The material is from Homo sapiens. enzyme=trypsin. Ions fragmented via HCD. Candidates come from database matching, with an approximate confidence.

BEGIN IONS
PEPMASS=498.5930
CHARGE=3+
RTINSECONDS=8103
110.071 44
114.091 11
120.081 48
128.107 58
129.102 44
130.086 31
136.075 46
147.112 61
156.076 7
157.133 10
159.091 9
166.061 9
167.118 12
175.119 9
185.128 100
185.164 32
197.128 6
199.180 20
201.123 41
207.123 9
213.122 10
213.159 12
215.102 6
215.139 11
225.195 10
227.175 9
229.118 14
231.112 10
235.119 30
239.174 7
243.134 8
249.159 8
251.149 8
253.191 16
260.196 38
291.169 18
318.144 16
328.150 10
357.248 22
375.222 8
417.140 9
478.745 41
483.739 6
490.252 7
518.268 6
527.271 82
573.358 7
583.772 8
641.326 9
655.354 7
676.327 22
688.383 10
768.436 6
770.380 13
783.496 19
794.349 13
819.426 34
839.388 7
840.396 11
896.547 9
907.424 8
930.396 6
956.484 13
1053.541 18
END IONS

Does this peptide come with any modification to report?
Yes. Present: acetylation on the N-terminus.

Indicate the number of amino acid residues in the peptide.
The peptide has 13 residues.

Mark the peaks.
y1	147.112
y2	260.196
y5	573.358
y6	688.383
y7	819.426
y8	956.484
y8++	478.745
y9	1053.541
y9++	527.271
y11++	641.326
b2	213.122
b3	328.150
y1-H2O	129.102
y1-NH3	130.086
y9-H2O++	518.268
a2	185.128
internal-DI-CO	201.123
internal-PH-CO	207.123
internal-VD	215.102
internal-IE-CO	215.139
internal-DI	229.118
internal-PH	235.119
internal-IE	243.134
imm(H)	110.071

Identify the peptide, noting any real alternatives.
* (ac)-AVDIPHMDIEALK - 99%